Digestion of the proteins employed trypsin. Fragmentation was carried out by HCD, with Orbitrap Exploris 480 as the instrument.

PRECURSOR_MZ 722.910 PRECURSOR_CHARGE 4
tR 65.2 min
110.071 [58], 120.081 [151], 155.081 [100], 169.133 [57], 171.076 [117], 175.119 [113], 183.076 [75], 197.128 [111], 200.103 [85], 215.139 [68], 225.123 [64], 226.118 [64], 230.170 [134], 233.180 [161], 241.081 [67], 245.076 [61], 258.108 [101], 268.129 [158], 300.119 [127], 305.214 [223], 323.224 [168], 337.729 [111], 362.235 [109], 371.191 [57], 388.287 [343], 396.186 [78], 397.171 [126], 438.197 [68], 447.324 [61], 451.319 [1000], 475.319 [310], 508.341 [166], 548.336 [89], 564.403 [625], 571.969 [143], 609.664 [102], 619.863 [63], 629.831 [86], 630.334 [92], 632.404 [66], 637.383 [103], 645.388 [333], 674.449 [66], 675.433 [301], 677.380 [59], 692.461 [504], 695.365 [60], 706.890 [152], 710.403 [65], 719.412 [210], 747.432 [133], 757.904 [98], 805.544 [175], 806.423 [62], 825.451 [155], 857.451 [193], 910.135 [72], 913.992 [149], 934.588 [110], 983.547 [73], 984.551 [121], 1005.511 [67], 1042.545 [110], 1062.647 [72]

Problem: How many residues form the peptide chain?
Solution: 16 amino acid residues.

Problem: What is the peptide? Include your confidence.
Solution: AQK(+304.21)DEEK(+304.21)M(+15.99)EIQEIQLK(+304.21)
Estimated confidence: near certain
Competing matches: none in contention

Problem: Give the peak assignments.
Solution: 183.08: b2-NH3 | 200.10: b2 | 245.08: internal-DE | 258.11: internal-QE | 305.21: intact tag | 371.19: internal-EIQ | 451.32: y1 | 548.34: internal-K(+304.21)D | 564.40: y2 | 571.97: b9 3+ | 609.66: b10 3+ | 632.40: b3 | 674.45: y3-H2O | 675.43: y3-NH3 | 677.38: internal-K(+304.21)DE | 692.46: y3 | 695.37: b12 3+ | 710.40: b7-H2O 2+ | 719.41: b7 2+ | 747.43: b4 | 805.54: y4 | 806.42: internal-K(+304.21)DEE | 857.45: b9 2+ | 913.99: b10 2+ | 934.59: y5 | 1005.51: b6 | 1042.55: b12 2+ | 1062.65: y6